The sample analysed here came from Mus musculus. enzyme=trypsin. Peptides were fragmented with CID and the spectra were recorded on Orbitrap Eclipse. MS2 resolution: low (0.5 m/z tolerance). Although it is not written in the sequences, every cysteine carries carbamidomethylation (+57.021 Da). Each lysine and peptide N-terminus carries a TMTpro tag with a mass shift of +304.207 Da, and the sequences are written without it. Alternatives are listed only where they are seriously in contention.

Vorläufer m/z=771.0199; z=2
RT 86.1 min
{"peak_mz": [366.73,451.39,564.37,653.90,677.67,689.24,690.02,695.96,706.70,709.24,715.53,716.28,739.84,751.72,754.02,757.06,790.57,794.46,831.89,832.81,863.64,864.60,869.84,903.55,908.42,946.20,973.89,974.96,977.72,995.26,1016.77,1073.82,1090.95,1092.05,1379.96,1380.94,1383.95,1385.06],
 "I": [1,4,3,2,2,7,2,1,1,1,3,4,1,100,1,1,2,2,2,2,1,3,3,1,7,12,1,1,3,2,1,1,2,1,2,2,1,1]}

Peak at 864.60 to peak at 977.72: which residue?
Gap 113.12: leucine or isoleucine (L/I), residue mass 113.08.

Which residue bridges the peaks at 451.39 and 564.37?
The spacing of 112.98 matches leucine or isoleucine (L/I), whose residue mass is 113.08.

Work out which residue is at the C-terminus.
Lysine, symbol K.

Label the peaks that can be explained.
{"451.39": "y1", "564.37": "y2", "677.67": "y3", "751.72": "b4", "864.60": "b5", "977.72": "b6"}

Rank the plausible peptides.
YGLLLLLK 99%

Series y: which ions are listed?
y1, y2 and y3.

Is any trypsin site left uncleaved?
None present.

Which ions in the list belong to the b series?
b4, b5 and b6.